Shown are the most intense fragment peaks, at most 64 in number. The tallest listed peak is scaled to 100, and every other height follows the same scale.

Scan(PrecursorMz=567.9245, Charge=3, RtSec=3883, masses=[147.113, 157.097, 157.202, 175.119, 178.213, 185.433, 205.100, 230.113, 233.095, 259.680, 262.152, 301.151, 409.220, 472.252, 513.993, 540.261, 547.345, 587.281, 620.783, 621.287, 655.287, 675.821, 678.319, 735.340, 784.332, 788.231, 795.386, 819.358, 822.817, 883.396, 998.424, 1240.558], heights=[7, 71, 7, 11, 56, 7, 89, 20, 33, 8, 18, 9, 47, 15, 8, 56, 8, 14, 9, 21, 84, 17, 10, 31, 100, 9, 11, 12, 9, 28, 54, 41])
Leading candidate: TMTQK(gg)DVEDMFSR
Confidence: 99%
Calculated monoisotopic mass: 1700.7498 Da
Explained intensity: 72%
Backbone bonds with an ion: 10 of 12
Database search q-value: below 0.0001
Protein: ELAV-like protein 1 (ELAVL1, Q15717)
Position in protein: 116-128
Observed mass: 1700.752 Da
Order taken from the database: T1-M2, T3-Q4
Peak identities: 175.119 y(1), 262.152 y(2), 409.220 y(3), 540.261 y(4), 655.287 y(5), 784.332 y(6), 883.396 y(7), 998.424 y(8), 1240.558 y(9), 620.783 y(9) 2+, 735.340 y(11) 2+, 233.095 b(2), 819.358 b(6), 205.100 a(2), 230.113 internal-TQ, 472.252 internal-TQK(gg), 587.281 internal-TQK(gg)D

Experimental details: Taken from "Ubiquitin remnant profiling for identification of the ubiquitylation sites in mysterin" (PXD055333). The sample derives from Homo sapiens. Sample conditions: strain: HEK293T; material: cells; extract: K-ε-GG ubiquitin remnant peptide enrichment. Protein cleavage by trypsin. Acquired on Orbitrap Fusion Lumos with HCD.